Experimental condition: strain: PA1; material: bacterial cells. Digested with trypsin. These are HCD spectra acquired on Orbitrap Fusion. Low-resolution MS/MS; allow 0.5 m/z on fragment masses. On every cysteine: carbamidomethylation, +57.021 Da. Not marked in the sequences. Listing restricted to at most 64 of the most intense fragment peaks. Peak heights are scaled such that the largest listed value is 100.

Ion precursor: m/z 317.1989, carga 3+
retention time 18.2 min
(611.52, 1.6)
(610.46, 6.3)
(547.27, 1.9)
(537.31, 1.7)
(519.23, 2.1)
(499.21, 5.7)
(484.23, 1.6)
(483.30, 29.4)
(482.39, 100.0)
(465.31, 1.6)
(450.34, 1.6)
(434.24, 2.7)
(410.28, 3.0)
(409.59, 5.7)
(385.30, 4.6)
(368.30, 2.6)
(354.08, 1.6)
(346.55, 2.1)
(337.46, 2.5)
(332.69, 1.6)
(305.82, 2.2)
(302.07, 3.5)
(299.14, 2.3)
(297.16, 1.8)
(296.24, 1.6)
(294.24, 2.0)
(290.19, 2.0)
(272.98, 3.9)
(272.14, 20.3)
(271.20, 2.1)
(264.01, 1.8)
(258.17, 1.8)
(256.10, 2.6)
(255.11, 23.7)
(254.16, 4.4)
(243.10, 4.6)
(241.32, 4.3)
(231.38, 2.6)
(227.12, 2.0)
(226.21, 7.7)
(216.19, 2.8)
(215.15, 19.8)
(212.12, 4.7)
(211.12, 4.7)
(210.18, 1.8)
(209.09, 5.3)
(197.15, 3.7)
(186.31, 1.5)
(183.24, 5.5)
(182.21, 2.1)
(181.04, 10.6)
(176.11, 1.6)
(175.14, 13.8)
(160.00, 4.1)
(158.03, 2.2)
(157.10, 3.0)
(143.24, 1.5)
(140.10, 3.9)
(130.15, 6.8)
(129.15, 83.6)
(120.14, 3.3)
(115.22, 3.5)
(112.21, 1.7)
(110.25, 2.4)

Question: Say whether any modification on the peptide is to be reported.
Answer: No modification to report.

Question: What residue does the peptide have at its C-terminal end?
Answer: Arginine, symbol R.

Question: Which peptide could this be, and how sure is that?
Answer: {"IEPKPLPR": 0.99}

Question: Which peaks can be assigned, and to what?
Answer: {"175.14": "y(1)", "272.14": "y(2)", "385.30": "y(3)", "482.39": "y(4)", "610.46": "y(5)", "305.82": "y(5) 2+", "243.10": "b(2)", "157.10": "y(1)-H2O", "254.16": "y(2)-H2O", "255.11": "y(2)-NH3", "368.30": "y(3)-NH3", "215.15": "a(2)", "483.30": "y(4) 13C", "611.52": "y(5) 13C"}

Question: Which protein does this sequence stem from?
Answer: Phenylalanine--tRNA ligase beta subunit (pheT, A0AAX3WMI9), residues 476 to 483; number of other genes with the same peptide: 1.

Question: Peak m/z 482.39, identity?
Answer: The m/z 482.39 peak is y(4), meaning the last 4 residues (PLPR), charge 1+.

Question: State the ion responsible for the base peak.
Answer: The signal at m/z 482.39 is annotated y(4): the last 4 residues (PLPR), charge 1+.

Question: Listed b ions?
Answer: b2.